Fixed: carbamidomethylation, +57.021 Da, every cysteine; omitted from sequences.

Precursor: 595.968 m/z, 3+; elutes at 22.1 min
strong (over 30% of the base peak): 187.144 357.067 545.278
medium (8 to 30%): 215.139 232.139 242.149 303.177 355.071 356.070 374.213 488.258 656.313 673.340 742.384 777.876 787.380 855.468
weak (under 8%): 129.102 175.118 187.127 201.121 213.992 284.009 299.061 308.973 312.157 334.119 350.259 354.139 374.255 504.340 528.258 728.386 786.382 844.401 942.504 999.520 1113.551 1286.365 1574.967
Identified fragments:
m/z 175.118: y(1) +R
m/z 232.139: y(2) +G
m/z 303.177: y(3) +A
m/z 374.213: y(4) +A
m/z 488.258: y(5) +N
m/z 545.278: y(6) +G
m/z 673.340: y(7) +Q
m/z 787.380: y(8) +N
m/z 844.401: y(9) +G
m/z 786.382: y(16)++
m/z 215.139: b(2) +TL
m/z 742.384: b(7)
m/z 855.468: b(8) +L
m/z 942.504: b(9) +S
m/z 999.520: b(10) +G
m/z 1113.551: b(11) +N
m/z 777.876: b(16)++
m/z 528.258: y(6)-NH3
m/z 656.313: y(7)-NH3
m/z 187.144: a(2)
m/z 201.121: internal LS
m/z 242.149: internal LQ
Peptide call: TLQGRADLSGNQGNAAGR (99%)
Modified residues: none
Calculated monoisotopic mass: 1784.8878 Da
Bond coverage: 12 of 17
Measured neutral mass: 1784.882 Da
Order taken from the database: T1-L2, Q3-D7

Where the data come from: Sample from Homo sapiens. Digest: trypsin. Tandem mass spectra were obtained by HCD.